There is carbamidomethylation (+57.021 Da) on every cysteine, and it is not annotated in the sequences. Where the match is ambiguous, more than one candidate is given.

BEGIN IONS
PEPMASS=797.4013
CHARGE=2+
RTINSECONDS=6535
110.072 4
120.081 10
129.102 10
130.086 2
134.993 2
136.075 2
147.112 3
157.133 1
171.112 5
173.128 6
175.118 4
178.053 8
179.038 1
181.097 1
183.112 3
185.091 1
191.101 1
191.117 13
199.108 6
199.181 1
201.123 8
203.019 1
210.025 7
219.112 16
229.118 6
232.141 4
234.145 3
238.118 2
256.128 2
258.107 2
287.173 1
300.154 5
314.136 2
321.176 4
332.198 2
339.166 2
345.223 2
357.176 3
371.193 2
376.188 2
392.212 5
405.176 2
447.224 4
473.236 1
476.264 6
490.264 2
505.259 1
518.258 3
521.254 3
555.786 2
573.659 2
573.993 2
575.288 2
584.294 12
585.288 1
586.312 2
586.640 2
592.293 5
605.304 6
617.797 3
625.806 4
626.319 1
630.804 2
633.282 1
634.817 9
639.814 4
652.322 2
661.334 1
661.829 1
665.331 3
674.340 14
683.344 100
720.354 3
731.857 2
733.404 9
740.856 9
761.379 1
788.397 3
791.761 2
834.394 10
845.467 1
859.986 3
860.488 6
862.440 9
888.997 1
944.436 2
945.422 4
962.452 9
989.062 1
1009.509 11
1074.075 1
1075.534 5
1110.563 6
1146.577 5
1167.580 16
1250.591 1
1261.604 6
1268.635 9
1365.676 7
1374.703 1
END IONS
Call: LDPTGTFEKEMIGR
Assignment confidence: 99%
Modified residues: none; Elemental formula: C69H112N18O23S; Theoretical neutral mass: 1592.7868 Da; Mass error: +0.8 ppm; Explained intensity: 58%; Bond coverage: 13 of 13; Protein: 2,4-dienoyl-CoA reductase [(3E)-enoyl-CoA-producing], mitochondrial (DECR1, Q16698); Protein positions: 252-265; Species: Homo sapiens; Neutral mass: 1592.788 Da
Assignments: {"F immonium": 120.081, "int(IG)": 171.112, "y1": 175.118, "int(PT-H2O)": 181.097, "int(PT)": 199.108, "a2": 201.123, "b2": 229.118, "y2": 232.141, "int(PTG-H2O)": 238.118, "int(PTG)": 256.128, "int(DPT)": 314.136, "y3": 345.223, "int(PTGT)": 357.176, "y4": 476.264, "y8++": 505.259, "y9++": 555.786, "y10-H2O++": 575.288, "y10++": 584.294, "b6": 585.288, "y5": 605.304, "y11-H2O++": 625.806, "int(PTGTFE)": 633.282, "y11++": 634.817, "y12-H2O++": 674.340, "y12++": 683.344, "y13-H2O++": 731.857, "y6": 733.404, "y13++": 740.856, "p-H2O++": 788.397, "y7": 862.440, "y8": 1009.509, "y9": 1110.563, "y10": 1167.580, "y11": 1268.635, "y12": 1365.676}
Likely interfering peptide: AFLDALQNQAEASSK (2+, m/z 796.90): y1 147.112, b2 219.112, y2 234.145, y3 321.176, b3 332.198, y4 392.212, b4 447.224, b5 518.258, y5 521.254, y6 592.293, y7 720.354, y8 834.394, y9 962.452, y10 1075.534, y11 1146.577, y12 1261.604

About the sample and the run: Organisms in this study: Homo sapiens and Mus musculus. Digestion enzyme: trypsin. The instrument in this experiment was Q Exactive.